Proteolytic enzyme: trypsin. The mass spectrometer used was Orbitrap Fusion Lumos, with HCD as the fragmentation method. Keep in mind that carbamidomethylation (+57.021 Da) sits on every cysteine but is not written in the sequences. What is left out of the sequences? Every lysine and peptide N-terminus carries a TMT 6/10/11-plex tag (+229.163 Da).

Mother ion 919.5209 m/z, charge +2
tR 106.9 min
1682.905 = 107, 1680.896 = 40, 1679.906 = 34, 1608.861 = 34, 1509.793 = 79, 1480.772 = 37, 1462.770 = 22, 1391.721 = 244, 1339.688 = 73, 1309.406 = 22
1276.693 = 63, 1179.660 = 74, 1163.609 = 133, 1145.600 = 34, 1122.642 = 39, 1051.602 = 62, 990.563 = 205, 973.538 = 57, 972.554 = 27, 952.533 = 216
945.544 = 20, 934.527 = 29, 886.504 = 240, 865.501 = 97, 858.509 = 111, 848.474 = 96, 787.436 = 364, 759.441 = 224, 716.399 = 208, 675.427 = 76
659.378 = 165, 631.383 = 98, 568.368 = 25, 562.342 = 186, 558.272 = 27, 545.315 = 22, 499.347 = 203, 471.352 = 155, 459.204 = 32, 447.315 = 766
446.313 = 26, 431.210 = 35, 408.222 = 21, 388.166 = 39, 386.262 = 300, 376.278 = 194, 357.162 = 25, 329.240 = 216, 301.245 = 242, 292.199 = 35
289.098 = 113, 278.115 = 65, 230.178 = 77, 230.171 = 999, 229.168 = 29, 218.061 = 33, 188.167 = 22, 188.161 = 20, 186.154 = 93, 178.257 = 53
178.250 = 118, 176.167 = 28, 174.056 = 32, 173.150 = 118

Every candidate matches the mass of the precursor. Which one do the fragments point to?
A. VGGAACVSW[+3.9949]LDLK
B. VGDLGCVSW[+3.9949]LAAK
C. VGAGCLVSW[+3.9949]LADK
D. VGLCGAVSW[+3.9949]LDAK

D fits best.

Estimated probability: 90%
Marked peaks: whole tag = 230.171 | y2 = 447.315 | b6 = 787.436 | b2 = 386.262 | b11 = 1391.721 | a1 = 301.245 | b7 = 886.504 | a6 = 759.441 | b1 = 329.240 | y6 = 952.533 | b5 = 716.399 | b3 = 499.347 | y1 = 376.278 | y3 = 562.342 | b4 = 659.378 | a3 = 471.352 | b9 = 1163.609 | internal CGA = 289.098 | a7 = 858.509 | a4 = 631.383 | y5 = 865.501 | y5-NH3 = 848.474 | y12 = 1509.793 | y4 = 675.427 | y9 = 1179.660 | y10 = 1339.688 | internal SW[+3.9949] = 278.115 | b10 = 1276.693 | y7 = 1051.602 | b8 = 973.538 | y8 = 1122.642 | internal GLCG = 388.166 | b9-H2O = 1145.600 | internal CG = 218.061 | y6-H2O = 934.527 | b12 = 1462.770 | y3-NH3 = 545.315 | a8 = 945.544